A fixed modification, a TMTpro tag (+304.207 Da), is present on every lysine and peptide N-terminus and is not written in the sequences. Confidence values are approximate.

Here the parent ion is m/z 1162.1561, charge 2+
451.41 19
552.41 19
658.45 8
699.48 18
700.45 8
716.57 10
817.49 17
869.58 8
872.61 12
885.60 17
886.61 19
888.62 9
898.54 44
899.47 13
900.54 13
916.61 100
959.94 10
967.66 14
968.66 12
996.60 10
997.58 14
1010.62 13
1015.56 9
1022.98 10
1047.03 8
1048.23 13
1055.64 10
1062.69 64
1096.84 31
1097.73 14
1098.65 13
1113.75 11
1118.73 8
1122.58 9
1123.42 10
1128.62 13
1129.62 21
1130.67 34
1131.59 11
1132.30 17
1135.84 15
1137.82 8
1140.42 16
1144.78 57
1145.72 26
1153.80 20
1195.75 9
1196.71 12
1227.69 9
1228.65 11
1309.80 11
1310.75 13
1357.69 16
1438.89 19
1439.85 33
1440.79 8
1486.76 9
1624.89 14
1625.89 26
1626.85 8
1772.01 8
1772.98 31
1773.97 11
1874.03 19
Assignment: TKEEVNEWFTK
Conf.: 0.99
Molecular formula: C88[13C]21H170N18[15N]6O30
Theoretical neutral mass: 2322.3041 Da
Mass error: -2.8 ppm
Intensity explained: 24%
Bond coverage: 8 of 10
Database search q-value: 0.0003
Species: Homo sapiens
Order not fixed by the main ion series: T1-E3
Explained peaks: 451.41 y(1), 552.41 y(2), 699.48 y(3), 885.60 y(4), 1128.62 y(6), 1227.69 y(7), 967.66 b(3), 1096.84 b(4), 1195.75 b(5), 1309.80 b(6), 1438.89 b(7), 1624.89 b(8), 1772.01 b(9), 886.61 b(9) 2+, 996.60 y(5)-H2O, 997.58 y(5)-NH3, 700.45 y(3) M+1, 1097.73 b(4) M+1

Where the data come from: Sampled organism(s): Homo sapiens. The sample: strain: HEK293T; material: cultured cells; extract: AHA-labelled newly synthesized proteins, streptavidin enrichment. The proteins had been digested by trypsin. The mass spectrometer used was Orbitrap Fusion Lumos, with CID as the fragmentation method. MS2 resolution: low (0.5 m/z tolerance).